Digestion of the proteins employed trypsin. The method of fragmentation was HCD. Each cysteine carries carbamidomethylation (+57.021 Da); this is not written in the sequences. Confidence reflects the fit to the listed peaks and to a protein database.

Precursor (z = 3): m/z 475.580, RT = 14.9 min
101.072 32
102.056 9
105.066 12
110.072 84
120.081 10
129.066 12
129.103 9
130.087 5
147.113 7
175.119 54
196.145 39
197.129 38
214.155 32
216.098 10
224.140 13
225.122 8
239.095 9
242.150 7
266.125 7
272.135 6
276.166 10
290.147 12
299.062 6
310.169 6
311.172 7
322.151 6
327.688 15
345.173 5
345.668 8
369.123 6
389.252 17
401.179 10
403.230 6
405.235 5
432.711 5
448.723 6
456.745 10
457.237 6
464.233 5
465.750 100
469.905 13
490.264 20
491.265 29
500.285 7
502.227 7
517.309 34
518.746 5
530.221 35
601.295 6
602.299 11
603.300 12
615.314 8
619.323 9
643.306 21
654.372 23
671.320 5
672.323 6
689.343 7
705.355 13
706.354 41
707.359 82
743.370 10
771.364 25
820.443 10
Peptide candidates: {"RDEELQHQLTR": 0.99}
Mods: none
Chemical formula: C58H97N21O21
Calculated mass: 1423.7168 Da
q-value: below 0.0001
Precursor neutral mass: 1423.718 Da
Residues the ladder does not order: R1-D2
Marked peaks: 175.119: y1, 276.166: y2, 389.252: y3, 517.309: y4, 654.372: y5, 327.688: y5 2+, 272.135: b2, 401.179: b3, 530.221: b4, 643.306: b5, 771.364: b6, 518.746: b8 2+, 500.285: y4-NH3, 502.227: a4, 615.314: a5, 743.370: a6, 469.905: p-NH3 3+, 101.072: immonium Q, 102.056: immonium E, 110.072: immonium H